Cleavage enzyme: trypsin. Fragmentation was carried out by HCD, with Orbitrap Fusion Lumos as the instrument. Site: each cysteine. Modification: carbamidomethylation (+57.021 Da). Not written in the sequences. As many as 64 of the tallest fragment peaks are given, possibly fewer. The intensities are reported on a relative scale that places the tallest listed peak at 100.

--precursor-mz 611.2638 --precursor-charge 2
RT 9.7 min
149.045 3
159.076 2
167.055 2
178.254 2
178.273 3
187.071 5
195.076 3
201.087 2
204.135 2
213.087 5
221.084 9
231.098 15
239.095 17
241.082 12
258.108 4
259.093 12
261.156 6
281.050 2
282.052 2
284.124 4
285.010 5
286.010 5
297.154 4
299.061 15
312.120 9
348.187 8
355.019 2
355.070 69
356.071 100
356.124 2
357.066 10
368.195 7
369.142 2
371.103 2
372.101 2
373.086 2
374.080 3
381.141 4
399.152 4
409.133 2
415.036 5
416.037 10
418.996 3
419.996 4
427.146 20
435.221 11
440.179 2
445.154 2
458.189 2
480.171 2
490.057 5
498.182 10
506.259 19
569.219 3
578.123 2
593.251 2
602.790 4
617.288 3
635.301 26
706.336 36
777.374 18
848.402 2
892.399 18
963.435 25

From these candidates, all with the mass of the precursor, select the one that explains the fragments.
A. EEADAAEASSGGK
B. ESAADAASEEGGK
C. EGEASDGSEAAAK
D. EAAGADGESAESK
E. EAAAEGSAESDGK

Pick A, EEADAAEASSGGK. Matches among the b and y ions: 12 for A, 2 for B, 1 for C, 1 for D and 2 for E.

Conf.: high
Interpreted peaks: AS internal at 159.076, AD internal at 187.071, EA internal at 201.087, y2 at 204.135, a2 at 231.098, b2-H2O at 241.082, ADA internal at 258.108, b2 at 259.093, y3 at 261.156, b3-H2O at 312.120, y4 at 348.187, b4-H2O at 427.146, y5 at 435.221, b4 at 445.154, b5-H2O at 498.182, y6 at 506.259, b6-H2O at 569.219, y7-H2O at 617.288, y7 at 635.301, y8 at 706.336, y9 at 777.374, y10 at 892.399, y11 at 963.435